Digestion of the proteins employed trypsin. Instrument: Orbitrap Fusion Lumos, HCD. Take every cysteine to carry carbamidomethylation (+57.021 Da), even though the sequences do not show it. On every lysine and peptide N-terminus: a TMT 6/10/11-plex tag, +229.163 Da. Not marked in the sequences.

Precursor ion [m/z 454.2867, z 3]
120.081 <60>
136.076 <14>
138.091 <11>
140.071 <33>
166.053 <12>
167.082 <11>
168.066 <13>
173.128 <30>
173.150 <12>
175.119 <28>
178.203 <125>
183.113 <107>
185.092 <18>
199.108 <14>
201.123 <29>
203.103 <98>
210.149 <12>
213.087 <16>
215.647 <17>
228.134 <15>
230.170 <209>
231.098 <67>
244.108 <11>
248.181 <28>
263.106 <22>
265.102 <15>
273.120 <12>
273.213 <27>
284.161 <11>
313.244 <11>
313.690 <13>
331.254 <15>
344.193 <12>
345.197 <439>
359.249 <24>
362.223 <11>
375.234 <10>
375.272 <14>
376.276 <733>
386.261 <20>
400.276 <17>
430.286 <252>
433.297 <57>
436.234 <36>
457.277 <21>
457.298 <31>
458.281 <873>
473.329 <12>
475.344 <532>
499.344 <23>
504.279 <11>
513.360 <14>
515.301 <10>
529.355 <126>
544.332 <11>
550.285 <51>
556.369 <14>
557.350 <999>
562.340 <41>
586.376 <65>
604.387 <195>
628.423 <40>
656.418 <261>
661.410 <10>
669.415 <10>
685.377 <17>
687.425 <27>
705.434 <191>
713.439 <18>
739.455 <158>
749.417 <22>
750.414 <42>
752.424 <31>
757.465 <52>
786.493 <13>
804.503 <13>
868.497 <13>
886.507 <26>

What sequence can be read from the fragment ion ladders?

The precursor m/z of 454.2867 at charge 3+ translates to a neutral mass of 1359.838 Da.

Beginning at water plus a proton (19.018), read the y ions from the C-terminus:
y1 376.276: +357.258 = K(+229.16)
y2 475.344: +99.068 = V
y3 604.387: +129.043 = E
y4 705.434: +101.047 = T
y5 804.503: +99.069 = V
Last y ion to whole peptide (MH+): 556.34 = residues left unassigned

The b ladder begins at 1.007 (a proton) and is read from the N-terminus:
b1 345.197: +344.190 = D with the terminal +229.16
b2 458.281: +113.084 = L/I
b3 557.350: +99.069 = V
b4 656.418: +99.068 = V
b5 757.465: +101.047 = T
b6 886.507: +129.042 = E
The gap from the last b ion to the whole peptide (MH+, less water) is 456.33, which corresponds to a gap that may be K(+229.16) + V (this step gives no order)

For the matched peptide, DIVVTEVK, the calculated mass is 1359.838 Da. The steps do not tell L from I, so the letters chosen there are not shown by the ladders.

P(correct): 0.99
Identified fragments:
* 173.13 = internal-VT-CO
* 183.11 = internal-VT-H2O
* 201.12 = internal-VT
* 203.10 = internal-TE-CO
* 213.09 = internal-TE-H2O
* 230.17 = whole tag
* 231.10 = internal-TE
* 345.20 = b1+
* 359.25 = y1-NH3+
* 376.28 = y1+
* 430.29 = a2+
* 458.28 = b2+
* 475.34 = y2+
* 529.36 = a3+
* 557.35 = b3+
* 586.38 = y3-H2O+
* 604.39 = y3+
* 628.42 = a4+
* 656.42 = b4+
* 687.43 = y4-H2O+
* 705.43 = y4+
* 739.46 = b5-H2O+
* 757.47 = b5+
* 786.49 = y5-H2O+
* 804.50 = y5+
* 868.50 = b6-H2O+
* 886.51 = b6+